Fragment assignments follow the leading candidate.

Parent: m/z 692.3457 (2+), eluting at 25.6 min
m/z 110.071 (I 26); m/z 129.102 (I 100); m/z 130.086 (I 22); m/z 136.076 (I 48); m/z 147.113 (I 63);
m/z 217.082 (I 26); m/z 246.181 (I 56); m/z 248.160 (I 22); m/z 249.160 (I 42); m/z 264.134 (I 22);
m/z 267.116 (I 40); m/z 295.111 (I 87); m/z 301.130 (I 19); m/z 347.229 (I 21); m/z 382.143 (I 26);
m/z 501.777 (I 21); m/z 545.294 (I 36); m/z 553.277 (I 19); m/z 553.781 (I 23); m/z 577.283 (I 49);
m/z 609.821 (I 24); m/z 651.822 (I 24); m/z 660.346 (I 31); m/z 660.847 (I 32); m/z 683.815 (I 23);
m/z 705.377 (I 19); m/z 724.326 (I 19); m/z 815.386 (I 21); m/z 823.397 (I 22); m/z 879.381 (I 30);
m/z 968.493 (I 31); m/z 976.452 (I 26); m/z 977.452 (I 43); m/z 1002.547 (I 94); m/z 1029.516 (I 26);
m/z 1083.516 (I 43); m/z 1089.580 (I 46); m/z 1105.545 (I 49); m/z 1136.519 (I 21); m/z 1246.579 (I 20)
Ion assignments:
147.113	y1
248.160	y2
347.229	y3
577.283	y5
705.377	y6
1002.547	y9
501.777	y9++
1089.580	y10
545.294	y10++
295.111	b2
382.143	b3
129.102	y1-H2O
130.086	y1-NH3
609.821	y11-H2O++
267.116	a2
660.346	p-CH4SO++
660.847	p-CH4SO++ isotope
Best match: M[+15.9949]FSPSIKN[+0.9840]DVTK
Conf.: probable
PTMs: oxidation on M1 and deamidation on N8; Chemical formula: C60H98N14O21S; Error: +1.2 ppm; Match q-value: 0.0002; Precursor neutral mass: 1382.677 Da; Residues the ladder does not order: M1-F2, P4-I6, N8-D9

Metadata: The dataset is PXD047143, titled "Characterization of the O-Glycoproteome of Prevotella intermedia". Taxon: Prevotella intermedia ATCC 25611 = DSM 20706. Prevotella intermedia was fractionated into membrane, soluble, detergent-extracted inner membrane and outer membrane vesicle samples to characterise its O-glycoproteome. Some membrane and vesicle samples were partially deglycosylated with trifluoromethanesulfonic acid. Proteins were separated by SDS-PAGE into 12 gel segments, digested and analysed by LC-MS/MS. The sample: strain: ATCC 25611. Digestion of the proteins employed trypsin. Spectrometer: Orbitrap Fusion Lumos.